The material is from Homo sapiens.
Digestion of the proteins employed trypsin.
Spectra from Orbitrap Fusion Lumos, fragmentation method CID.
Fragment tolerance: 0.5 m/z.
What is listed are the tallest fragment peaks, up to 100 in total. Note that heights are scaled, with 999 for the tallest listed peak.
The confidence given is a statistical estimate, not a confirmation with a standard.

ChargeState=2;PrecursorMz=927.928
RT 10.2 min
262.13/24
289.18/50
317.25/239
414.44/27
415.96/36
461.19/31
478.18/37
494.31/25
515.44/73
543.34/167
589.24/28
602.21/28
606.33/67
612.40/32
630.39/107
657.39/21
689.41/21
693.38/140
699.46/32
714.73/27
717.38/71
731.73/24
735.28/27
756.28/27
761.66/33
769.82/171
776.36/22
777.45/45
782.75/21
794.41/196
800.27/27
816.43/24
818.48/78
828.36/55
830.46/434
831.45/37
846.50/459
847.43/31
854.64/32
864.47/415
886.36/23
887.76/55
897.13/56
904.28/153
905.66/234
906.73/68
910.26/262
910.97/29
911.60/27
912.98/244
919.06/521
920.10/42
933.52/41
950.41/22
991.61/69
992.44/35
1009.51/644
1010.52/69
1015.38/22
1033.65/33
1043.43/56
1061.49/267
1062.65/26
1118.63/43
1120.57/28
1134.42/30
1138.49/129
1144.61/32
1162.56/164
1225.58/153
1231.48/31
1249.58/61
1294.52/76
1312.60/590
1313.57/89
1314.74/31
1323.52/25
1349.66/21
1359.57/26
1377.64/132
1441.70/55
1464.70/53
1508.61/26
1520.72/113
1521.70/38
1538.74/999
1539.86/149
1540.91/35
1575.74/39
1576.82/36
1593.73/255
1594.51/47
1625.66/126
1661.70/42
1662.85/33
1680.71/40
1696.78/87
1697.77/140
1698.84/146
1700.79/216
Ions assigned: 262.13 (y2 +SR), 478.18 (y4 +SE), 606.33 (y5 +Q), 693.38 (y6 +S), 794.41 (y7 +T), 1009.51 (y9 +SQ), 1138.49 (y10 +E), 1225.58 (y11 +S), 1312.60 (y12 +S), 1441.70 (y13 +E), 1538.74 (y14 +P), 769.82 (y14 2+), 317.25 (b1 +[TMT6plex]-S), 414.44 (b2 +P), 543.34 (b3 +E), 630.39 (b4 +S), 717.38 (b5 +S), 846.50 (b6 +E), 933.52 (b7 +S), 1061.49 (b8 +Q), 1162.56 (b9 +T), 1249.58 (b10 +S), 1377.64 (b11 +Q), 1464.70 (b12 +S), 1593.73 (b13 +E), 1680.71 (b14 +S), 589.24 (y5-NH3), 776.36 (y7-H2O), 777.45 (y7-NH3), 1120.57 (y10-H2O), 1294.52 (y12-H2O), 1520.72 (y14-H2O), 612.40 (b4-H2O), 699.46 (b5-H2O), 828.36 (b6-H2O), 1043.43 (b8-H2O), 1144.61 (b9-H2O), 1359.57 (b11-H2O), 1575.74 (b13-H2O), 289.18 (a1), 515.44 (a3), 689.41 (a5), 818.48 (a6), 1349.66 (a11), 919.06 (p-H2O 2+), 847.43 (b6 13C), 1010.52 (y9 13C), 1062.65 (b8 13C), 1313.57 (y12 13C), 1539.86 (y14 13C)
Ranked matches: {"[TMT6plex]-SPESSESQTSQSESR": "99%"}
Elemental formula: C69[13C]4H120N21[15N]O34 | Monoisotopic mass: 1853.8442 Da | Cleavages seen: 14 of 14 | Precursor neutral mass: 1853.841 Da | Order not fixed by the main ion series: none